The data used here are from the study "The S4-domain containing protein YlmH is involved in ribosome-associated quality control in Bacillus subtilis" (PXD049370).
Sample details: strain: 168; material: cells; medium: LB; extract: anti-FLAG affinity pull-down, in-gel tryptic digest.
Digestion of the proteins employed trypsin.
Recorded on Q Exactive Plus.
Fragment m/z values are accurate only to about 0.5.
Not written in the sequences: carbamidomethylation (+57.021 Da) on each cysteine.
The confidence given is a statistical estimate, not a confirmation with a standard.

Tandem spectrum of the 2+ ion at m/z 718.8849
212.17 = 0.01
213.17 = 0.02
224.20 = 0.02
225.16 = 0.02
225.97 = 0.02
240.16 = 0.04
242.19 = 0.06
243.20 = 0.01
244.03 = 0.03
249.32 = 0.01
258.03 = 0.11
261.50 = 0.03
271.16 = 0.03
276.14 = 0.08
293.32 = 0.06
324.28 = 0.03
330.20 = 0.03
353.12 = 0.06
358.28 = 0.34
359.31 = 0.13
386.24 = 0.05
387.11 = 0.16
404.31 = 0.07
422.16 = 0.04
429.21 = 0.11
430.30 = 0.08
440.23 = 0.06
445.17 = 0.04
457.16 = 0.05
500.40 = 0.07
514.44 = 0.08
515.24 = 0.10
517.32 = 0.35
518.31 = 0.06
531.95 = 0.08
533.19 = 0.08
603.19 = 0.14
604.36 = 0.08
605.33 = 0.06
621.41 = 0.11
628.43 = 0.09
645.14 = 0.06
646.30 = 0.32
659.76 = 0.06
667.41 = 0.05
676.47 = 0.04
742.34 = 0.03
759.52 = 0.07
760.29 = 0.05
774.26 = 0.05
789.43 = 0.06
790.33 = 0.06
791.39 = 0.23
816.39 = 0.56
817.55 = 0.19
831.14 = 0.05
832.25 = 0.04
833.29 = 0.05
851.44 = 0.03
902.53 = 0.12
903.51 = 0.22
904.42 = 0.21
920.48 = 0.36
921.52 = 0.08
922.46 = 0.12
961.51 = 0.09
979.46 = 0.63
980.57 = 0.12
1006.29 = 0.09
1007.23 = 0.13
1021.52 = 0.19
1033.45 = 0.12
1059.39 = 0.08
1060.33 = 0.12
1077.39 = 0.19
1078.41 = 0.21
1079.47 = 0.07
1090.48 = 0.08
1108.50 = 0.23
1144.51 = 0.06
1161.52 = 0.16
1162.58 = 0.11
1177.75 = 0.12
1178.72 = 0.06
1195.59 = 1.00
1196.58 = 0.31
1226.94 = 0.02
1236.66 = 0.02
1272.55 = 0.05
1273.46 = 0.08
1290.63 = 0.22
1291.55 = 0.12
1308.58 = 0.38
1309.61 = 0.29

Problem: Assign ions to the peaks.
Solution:
y2-H2O	258.03
y2	276.14
y3-H2O	386.24
y3-NH3	387.11
b3	422.16
y4-H2O	515.24
b8++ or b4-H2O	517.32
y4	533.19
y5	646.30
b6	791.39
y7	902.53
b8	1033.45
b9-NH3	1144.51
b9	1161.52
b9 iso1	1162.58
b10-H2O	1272.55
b10	1290.63
b10 iso1	1291.55

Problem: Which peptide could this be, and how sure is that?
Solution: [Acetyl]-SEYLKKLEQEK
Confidence: confident

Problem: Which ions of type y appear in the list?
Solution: y2, y4, y5 and y7.

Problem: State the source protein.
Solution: DUF3847 domain-containing protein (SC09_contig8orf00229, A0A0D1IX60), residues 2 to 12.